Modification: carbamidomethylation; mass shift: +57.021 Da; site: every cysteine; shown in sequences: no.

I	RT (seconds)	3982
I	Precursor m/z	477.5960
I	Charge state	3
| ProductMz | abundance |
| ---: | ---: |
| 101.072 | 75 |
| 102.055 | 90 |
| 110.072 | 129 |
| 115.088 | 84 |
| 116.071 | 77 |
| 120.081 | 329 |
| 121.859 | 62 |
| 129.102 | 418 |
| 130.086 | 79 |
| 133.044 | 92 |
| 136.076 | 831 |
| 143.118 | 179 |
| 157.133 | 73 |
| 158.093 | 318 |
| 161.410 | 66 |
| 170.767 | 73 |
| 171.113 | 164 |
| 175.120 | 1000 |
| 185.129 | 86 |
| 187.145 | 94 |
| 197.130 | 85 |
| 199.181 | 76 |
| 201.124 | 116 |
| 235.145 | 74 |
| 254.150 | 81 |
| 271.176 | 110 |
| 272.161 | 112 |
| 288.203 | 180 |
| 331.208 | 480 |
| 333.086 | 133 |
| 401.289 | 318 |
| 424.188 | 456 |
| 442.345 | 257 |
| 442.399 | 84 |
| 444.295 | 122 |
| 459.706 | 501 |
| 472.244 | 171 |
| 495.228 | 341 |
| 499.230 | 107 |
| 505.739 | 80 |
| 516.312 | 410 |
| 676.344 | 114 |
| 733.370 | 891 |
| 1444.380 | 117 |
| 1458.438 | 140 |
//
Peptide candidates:
1. ITGLEALGCDILR, probability 99%
PTMs: only the fixed ones
Elemental formula: C61H107N17O20S
Monoisotopic mass: 1429.7599 Da
Cleavages seen: 7 of 12
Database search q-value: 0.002
Protein: 4-hydroxy-3-methylbut-2-en-1-yl diphosphate synthase (flavodoxin) (ispG, A0A0B7GXU9)
Residues: 51-63
Fragment assignments:
102.055 imm E
133.044 imm C(cam)
158.093 y1-NH3
175.120 y1
187.145 a2
197.130 b2-H2O
254.150 b3-H2O
271.176 y2-NH3
272.161 b3
288.203 y2
333.086 internal GCD
401.289 y3
516.312 y4
676.344 y5
733.370 y6

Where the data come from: The sample: material: cell pellet. The peptides result from digestion with trypsin. The instrument was Q Exactive.